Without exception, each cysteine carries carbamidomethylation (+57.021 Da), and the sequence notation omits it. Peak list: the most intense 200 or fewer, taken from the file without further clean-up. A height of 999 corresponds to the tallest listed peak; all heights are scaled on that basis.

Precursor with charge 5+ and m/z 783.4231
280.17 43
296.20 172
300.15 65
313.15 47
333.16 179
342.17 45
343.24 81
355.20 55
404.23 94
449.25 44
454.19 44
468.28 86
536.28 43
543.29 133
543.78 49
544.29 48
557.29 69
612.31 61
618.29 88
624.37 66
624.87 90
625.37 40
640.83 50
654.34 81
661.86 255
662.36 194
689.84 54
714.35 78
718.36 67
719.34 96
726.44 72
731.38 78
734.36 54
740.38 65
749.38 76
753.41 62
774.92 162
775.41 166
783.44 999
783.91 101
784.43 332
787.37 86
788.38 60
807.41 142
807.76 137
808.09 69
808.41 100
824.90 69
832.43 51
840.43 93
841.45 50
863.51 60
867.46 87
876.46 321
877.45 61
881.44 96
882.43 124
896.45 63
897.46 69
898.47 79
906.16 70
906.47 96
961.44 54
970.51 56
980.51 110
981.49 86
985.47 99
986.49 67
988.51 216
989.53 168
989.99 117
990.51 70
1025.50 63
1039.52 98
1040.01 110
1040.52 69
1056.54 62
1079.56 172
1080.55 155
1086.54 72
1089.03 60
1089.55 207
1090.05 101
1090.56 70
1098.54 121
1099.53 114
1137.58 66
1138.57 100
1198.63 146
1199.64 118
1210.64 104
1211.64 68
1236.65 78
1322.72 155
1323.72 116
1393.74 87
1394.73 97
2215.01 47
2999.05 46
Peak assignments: y3 +VPK (343.24), y7 (726.44), y8 +H (863.51), y12 (1322.72), y12++ (661.86), y22++ (1210.64), y22+++ (807.41), b3 +FAN (333.16), b6 +VDA (618.29), b7 +I (731.38), b9 +KE (988.51), b10++ +P (543.29), b11 +I (1198.63), b22+++ (807.76), y16-NH3++ (832.43), y17-NH3++ (896.45), b7-NH3 (714.35), b8-H2O (841.45), b9-H2O (970.51), internal PVV (296.20), internal DAI (300.15), internal PTN (313.15), internal KEP (355.20), internal PTIH (449.25), internal IKEP (468.28), internal PTIHY (612.31), y12++ isotope (662.36), b22+++ isotope (808.09), b11 isotope (1199.64), y12 isotope (1323.72)
Peptide candidates: {"FANVDAIKEPIPVVPTIHYQMGGIPTNFHGQVVVPK": "90%"}
Monoisotopic mass: 3912.0760 Da; Source protein: Succinate dehydrogenase flavoprotein subunit (sdhA, Q1LKG5); Neutral mass: 3912.079 Da; Stretches of unproven order: F1-N3, V4-A6, K8-E9, P12-V14, P15-G22, G23-I24, P25-F28, G30-V33, V34-K36

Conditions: Derived from Cupriavidus metallidurans CH34. Recorded for this sample: medium: Tris-buffered mineral salt medium with sodium gluconate. Protease used: trypsin. Setup: Orbitrap Exploris 480, HCD.